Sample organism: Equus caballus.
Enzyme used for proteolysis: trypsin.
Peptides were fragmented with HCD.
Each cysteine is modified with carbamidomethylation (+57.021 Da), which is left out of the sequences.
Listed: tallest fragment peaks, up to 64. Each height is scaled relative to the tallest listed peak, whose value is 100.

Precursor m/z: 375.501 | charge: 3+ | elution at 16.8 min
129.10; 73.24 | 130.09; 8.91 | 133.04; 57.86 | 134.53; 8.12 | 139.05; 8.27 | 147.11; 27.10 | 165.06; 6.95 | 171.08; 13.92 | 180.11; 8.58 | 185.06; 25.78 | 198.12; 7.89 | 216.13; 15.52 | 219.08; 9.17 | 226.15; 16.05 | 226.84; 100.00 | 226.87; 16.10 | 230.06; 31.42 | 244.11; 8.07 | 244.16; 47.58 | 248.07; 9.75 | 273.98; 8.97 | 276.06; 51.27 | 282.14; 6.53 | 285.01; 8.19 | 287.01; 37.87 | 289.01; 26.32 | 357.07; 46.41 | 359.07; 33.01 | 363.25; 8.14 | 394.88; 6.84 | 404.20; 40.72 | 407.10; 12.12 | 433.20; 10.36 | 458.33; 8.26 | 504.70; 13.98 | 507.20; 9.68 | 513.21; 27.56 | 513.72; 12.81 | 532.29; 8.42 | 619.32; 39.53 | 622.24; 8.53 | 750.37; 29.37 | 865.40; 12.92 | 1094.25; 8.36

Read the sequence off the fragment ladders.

The precursor, m/z 375.501 with charge state 3+, has neutral mass 1123.481 Da.

y series, C-terminal residue first, counted from water plus a proton (19.018):
y1 147.11: +128.09 = K
y2 244.16: +97.05 = P
y3 404.20: +160.04 = C(+57.02)
y4 532.29: +128.09 = K
y5 619.32: +87.03 = S
y6 750.37: +131.05 = M
y7 865.40: +115.03 = D
What is left from the last y ion to MH+: 259.09 = a gap that fits C(+57.02) + V, or M + Q (order open)

From these steps alone: <gap 259.09>DMSKCPK.

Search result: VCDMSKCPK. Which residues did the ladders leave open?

Gap 259.09 -> VC(cam) (259.099)
Peptide mass: 1123.482 Da (calculated).

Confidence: 99%
Assigned peaks:
y1-H2O: 129.10
y1-NH3: 130.09
imm(C(cam)): 133.04
y1: 147.11
y2-H2O: 226.15
y2: 244.16
y3: 404.20
CDM internal: 407.10
y7^2: 433.20
y8-NH3^2: 504.70
y8^2: 513.21
y4: 532.29
y5: 619.32
y6: 750.37
y7: 865.40